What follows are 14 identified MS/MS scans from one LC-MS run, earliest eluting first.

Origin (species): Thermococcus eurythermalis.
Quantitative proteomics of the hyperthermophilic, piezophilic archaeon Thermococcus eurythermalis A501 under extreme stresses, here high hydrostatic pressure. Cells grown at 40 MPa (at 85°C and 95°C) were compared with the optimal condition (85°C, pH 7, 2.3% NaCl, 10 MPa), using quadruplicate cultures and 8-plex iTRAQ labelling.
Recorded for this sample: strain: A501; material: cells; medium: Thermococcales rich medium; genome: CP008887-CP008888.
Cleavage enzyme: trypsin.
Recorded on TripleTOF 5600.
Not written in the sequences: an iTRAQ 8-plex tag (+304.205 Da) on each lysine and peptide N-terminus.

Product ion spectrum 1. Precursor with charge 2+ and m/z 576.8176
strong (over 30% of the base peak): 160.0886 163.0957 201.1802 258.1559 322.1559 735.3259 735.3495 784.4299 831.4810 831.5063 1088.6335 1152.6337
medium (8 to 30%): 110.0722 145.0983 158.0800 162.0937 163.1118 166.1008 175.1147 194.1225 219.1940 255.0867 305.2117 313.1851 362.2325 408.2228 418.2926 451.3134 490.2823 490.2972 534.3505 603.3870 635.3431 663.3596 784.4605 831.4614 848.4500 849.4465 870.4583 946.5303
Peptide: GQLIDM[+15.9949]R [0.90]
Precursor mass error: -6.0 ppm
Assignments: y2-CH4SO at 258.1559 | y2 at 322.1559 | b1 at 362.2325 | b2 at 490.2972 | b3 at 603.3870 | y5 at 663.3596 | b5 at 831.4810

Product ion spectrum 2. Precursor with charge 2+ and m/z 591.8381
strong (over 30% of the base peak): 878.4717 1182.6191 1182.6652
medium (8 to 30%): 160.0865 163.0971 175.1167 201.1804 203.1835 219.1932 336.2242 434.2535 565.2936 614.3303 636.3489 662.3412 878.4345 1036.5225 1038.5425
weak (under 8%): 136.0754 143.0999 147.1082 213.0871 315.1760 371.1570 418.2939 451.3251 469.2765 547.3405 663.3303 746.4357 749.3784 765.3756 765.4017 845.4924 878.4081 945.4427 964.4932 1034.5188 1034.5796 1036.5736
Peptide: LEAQVYR [0.90]
Precursor mass error: -8.0 ppm
Assignments: imm Y at 136.0754 | y1 at 175.1167 | b1 at 418.2939 | b2 at 547.3405 | y5 at 636.3489 | b4 at 746.4357 | y6 at 765.4017 | b5 at 845.4924

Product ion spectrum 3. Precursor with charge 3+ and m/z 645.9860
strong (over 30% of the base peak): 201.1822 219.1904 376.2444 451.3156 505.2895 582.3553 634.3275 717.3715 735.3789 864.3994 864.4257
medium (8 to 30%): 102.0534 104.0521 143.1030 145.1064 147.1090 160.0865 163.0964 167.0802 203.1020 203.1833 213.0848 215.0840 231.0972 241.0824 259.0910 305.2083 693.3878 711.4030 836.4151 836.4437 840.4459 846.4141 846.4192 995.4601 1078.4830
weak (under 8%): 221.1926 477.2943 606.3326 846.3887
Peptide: AEETEMTEEMK [0.99]
Precursor mass error: -3.3 ppm
Assignments: imm E at 102.0534 | imm M at 104.0521 | ET-CO internal at 203.1020 | ET-H2O internal at 213.0848 | ET internal at 231.0972 | EE-H2O internal at 241.0824 | EE internal at 259.0910 | cleaved tag at 305.2083 | b1 at 376.2444 | y1 at 451.3156 | a2 at 477.2943 | b2 at 505.2895 | y2 at 582.3553 | a3 at 606.3326 | b3 at 634.3275 | y3-H2O at 693.3878 | y3 at 711.4030 | b4-H2O at 717.3715 | b4 at 735.3789 | y4 at 840.4459 | b5-H2O at 846.4141 | b5 at 864.4257 | b6 at 995.4601 | b7-H2O at 1078.4830

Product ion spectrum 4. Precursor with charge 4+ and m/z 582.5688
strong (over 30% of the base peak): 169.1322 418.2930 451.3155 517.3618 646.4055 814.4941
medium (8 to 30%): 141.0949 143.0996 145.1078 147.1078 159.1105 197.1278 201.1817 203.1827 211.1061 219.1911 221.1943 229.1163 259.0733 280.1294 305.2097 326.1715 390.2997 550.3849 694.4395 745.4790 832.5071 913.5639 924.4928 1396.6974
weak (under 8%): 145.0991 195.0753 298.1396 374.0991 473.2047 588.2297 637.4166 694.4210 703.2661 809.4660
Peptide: IVEVSVPVEM[+15.9949]DDGSVK [0.99]
Precursor mass error: -3.9 ppm
Assignments: VP-CO internal at 169.1322 | VP internal at 197.1278 | VE-H2O internal at 211.1061 | VE internal at 229.1163 | cleaved tag at 305.2097 | PVE internal at 326.1715 | a1 at 390.2997 | b1 at 418.2930 | y1 at 451.3155 | PVEM[+15.9949] internal at 473.2047 | b2 at 517.3618 | y2 at 550.3849 | PVEM[+15.9949]D internal at 588.2297 | y3 at 637.4166 | b3 at 646.4055 | y4 at 694.4395 | b4 at 745.4790 | y5 at 809.4660 | b5-H2O at 814.4941 | b5 at 832.5071 | b6-H2O at 913.5639 | y6 at 924.4928 | y10 at 1396.6974

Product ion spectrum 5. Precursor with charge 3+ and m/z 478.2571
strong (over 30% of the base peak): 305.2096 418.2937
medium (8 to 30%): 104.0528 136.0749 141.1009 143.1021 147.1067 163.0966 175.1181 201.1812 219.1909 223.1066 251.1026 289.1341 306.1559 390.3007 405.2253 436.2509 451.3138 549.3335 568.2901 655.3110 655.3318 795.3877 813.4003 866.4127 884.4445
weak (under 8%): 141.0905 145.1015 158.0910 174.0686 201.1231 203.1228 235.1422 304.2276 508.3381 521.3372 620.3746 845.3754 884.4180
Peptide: LMAGTSYVMR [0.99]
Precursor mass error: -1.8 ppm
Assignments: imm M at 104.0528 | imm Y at 136.0749 | y1-NH3 at 158.0910 | y1 at 175.1181 | SY-CO internal at 223.1066 | SY internal at 251.1026 | y2-NH3 at 289.1341 | cleaved tag at 305.2096 | y2 at 306.1559 | a1 at 390.3007 | y3 at 405.2253 | b1 at 418.2937 | a2 at 521.3372 | b2 at 549.3335 | y4 at 568.2901 | b3 at 620.3746 | y5 at 655.3318 | y7-H2O at 795.3877 | y7 at 813.4003 | y8-H2O at 866.4127 | y8 at 884.4180

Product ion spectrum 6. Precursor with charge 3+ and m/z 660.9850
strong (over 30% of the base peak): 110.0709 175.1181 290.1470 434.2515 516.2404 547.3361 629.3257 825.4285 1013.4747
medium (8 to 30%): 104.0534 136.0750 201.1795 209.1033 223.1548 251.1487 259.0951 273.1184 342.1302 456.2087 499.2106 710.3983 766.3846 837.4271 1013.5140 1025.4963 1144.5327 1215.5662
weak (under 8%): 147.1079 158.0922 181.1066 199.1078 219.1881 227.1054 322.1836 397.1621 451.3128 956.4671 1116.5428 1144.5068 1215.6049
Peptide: ELYDMGMAHIPEDR [0.99]
Precursor mass error: -2.8 ppm
Assignments: imm M at 104.0534 | imm H at 110.0709 | imm Y at 136.0750 | y1-NH3 at 158.0922 | y1 at 175.1181 | AH-CO internal at 181.1066 | AH internal at 209.1033 | HI-CO internal at 223.1548 | HI internal at 251.1487 | y2-NH3 at 273.1184 | y2 at 290.1470 | PED internal at 342.1302 | GMAH internal at 397.1621 | b1 at 434.2515 | y4-NH3 at 499.2106 | y4 at 516.2404 | b2 at 547.3361 | y5 at 629.3257 | b3 at 710.3983 | y6 at 766.3846 | b4 at 825.4285 | y7 at 837.4271 | b5 at 956.4671 | b6 at 1013.4747 | y9 at 1025.4963 | a7 at 1116.5428 | b7 at 1144.5327 | b8 at 1215.5662

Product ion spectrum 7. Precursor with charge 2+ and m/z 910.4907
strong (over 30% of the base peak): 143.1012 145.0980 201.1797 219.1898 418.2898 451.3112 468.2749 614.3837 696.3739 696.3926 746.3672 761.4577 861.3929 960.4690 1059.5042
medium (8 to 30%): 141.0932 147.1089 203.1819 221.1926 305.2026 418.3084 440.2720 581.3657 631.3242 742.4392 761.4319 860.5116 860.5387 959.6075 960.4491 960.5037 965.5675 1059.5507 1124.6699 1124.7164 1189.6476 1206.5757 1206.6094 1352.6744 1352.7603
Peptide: YYDDVVFYK [0.99]
Precursor mass error: +0.8 ppm
Assignments: y1 at 451.3112 | b1 at 468.2749 | y2 at 614.3837 | b3 at 746.3672 | y3 at 761.4577 | y4 at 860.5116 | b4 at 861.3929 | b5 at 960.4690 | b6 at 1059.5507 | y7 at 1189.6476 | b7 at 1206.6094

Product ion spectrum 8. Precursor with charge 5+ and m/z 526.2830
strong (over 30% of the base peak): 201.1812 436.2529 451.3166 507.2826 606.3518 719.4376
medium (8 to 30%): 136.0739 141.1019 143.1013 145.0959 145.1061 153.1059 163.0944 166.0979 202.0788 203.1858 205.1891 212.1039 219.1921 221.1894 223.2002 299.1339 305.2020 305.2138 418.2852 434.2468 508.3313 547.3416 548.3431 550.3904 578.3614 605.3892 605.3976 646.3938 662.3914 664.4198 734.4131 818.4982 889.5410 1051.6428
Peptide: MAVLVAPNSGSEGIDMSNVK [0.90]
Precursor mass error: -5.1 ppm
Assignments: NS internal at 202.0788 | PNS internal at 299.1339 | b1 at 436.2529 | y1 at 451.3166 | b2 at 507.2826 | y2 at 550.3904 | a3 at 578.3614 | b3 at 606.3518 | y3 at 664.4198 | b4 at 719.4376 | b5 at 818.4982 | b6 at 889.5410

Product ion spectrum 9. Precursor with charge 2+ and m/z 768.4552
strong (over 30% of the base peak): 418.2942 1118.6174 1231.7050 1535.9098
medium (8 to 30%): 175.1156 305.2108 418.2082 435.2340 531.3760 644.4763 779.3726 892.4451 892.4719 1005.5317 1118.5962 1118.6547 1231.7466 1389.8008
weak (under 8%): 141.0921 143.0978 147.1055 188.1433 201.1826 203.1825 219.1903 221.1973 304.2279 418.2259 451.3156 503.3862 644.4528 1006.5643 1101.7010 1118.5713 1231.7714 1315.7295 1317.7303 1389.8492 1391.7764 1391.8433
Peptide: LLIINTEPYR [0.99]
Precursor mass error: -4.4 ppm
Assignments: y1 at 175.1156 | cleaved tag at 305.2108 | y3-NH3 at 418.2082 | b1 at 418.2942 | y3 at 435.2340 | a2 at 503.3862 | b2 at 531.3760 | b3 at 644.4763 | y6 at 779.3726 | y7 at 892.4451 | y8 at 1005.5317 | b7 at 1101.7010 | y9 at 1118.6174 | precursor at 1535.9098

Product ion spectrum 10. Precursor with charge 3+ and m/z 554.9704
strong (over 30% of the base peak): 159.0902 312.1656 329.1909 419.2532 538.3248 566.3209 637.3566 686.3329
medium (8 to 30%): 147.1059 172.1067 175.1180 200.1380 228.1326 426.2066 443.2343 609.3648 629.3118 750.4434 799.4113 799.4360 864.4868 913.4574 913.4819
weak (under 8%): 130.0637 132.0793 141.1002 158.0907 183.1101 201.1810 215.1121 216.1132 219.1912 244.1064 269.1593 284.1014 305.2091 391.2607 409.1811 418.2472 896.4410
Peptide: NFAINLGWNPGR [0.99]
Precursor mass error: -3.1 ppm
Assignments: y1-NH3 at 158.0907 | imm W at 159.0902 | y1 at 175.1180 | IN-CO internal at 200.1380 | y2-NH3 at 215.1121 | GW-CO internal at 216.1132 | IN internal at 228.1326 | GW internal at 244.1064 | cleaved tag at 305.2091 | y3-NH3 at 312.1656 | y3 at 329.1909 | a1 at 391.2607 | b1 at 419.2532 | y4-NH3 at 426.2066 | y4 at 443.2343 | a2 at 538.3248 | b2 at 566.3209 | a3 at 609.3648 | y5 at 629.3118 | b3 at 637.3566 | y6 at 686.3329 | b4 at 750.4434 | y7 at 799.4113 | b5 at 864.4868 | y8 at 913.4574

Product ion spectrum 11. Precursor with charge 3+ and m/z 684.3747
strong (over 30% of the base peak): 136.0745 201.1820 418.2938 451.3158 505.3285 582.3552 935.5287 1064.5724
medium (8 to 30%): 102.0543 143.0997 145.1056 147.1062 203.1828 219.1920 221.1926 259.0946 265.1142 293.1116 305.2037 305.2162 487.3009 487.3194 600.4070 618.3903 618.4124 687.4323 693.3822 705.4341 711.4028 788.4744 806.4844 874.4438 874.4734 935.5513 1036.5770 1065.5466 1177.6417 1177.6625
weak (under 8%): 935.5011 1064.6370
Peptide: LSLSTEELYEMK [0.99]
Precursor mass error: -4.6 ppm
Assignments: imm E at 102.0543 | imm Y at 136.0745 | YE internal at 293.1116 | b1 at 418.2938 | y1 at 451.3158 | b2-H2O at 487.3194 | b2 at 505.3285 | y2 at 582.3552 | b3-H2O at 600.4070 | b3 at 618.4124 | b4-H2O at 687.4323 | y3-H2O at 693.3822 | b4 at 705.4341 | y3 at 711.4028 | b5-H2O at 788.4744 | b5 at 806.4844 | y4 at 874.4734 | b6 at 935.5287 | a7 at 1036.5770 | b7 at 1064.5724 | b8 at 1177.6625

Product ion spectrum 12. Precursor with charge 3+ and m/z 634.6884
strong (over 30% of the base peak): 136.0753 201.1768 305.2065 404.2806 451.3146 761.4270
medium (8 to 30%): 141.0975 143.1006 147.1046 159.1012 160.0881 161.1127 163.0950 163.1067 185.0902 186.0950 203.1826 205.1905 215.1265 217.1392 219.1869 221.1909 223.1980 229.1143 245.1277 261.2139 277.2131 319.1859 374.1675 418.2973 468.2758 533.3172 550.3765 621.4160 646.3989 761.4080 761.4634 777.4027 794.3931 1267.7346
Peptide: VEIDPFEM[+15.9949]AVK [0.99]
Precursor mass error: +0.2 ppm
Assignments: cleaved tag at 305.2065 | PFE internal at 374.1675 | b1 at 404.2806 | y1 at 451.3146 | b2 at 533.3172 | y2 at 550.3765 | y3 at 621.4160 | b3 at 646.3989 | b4 at 761.4270

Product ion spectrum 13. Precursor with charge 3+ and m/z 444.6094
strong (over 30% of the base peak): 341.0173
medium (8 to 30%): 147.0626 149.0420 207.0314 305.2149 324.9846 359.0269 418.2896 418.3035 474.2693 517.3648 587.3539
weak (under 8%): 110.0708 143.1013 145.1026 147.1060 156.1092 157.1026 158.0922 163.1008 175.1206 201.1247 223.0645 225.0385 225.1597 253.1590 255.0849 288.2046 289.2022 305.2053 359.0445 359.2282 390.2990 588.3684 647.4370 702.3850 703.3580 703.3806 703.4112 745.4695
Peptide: IVLDLGELR [0.99]
Precursor mass error: -4.7 ppm
Assignments: y1-NH3 at 158.0922 | y1 at 175.1206 | y2 at 288.2046 | cleaved tag at 305.2149 | a1 at 390.2990 | b1 at 418.3035 | y4 at 474.2693 | b2 at 517.3648 | y5 at 587.3539 | y6 at 702.3850 | b4 at 745.4695

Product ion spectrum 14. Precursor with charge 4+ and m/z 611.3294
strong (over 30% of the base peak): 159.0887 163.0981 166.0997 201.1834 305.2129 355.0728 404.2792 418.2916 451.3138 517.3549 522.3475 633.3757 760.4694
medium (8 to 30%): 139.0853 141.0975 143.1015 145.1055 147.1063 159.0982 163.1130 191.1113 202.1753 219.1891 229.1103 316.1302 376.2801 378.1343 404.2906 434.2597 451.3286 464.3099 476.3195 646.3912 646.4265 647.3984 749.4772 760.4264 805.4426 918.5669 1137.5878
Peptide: VIENFDDLWEQVQAK [0.90]
Precursor mass error: -6.8 ppm
Assignments: imm W at 159.0887 | cleaved tag at 305.2129 | a1 at 376.2801 | b1 at 404.2792 | y1 at 451.3138 | b2 at 517.3549 | y2 at 522.3475 | y3-NH3 at 633.3757 | b3 at 646.3912 | y4 at 749.4772 | b7 at 1137.5878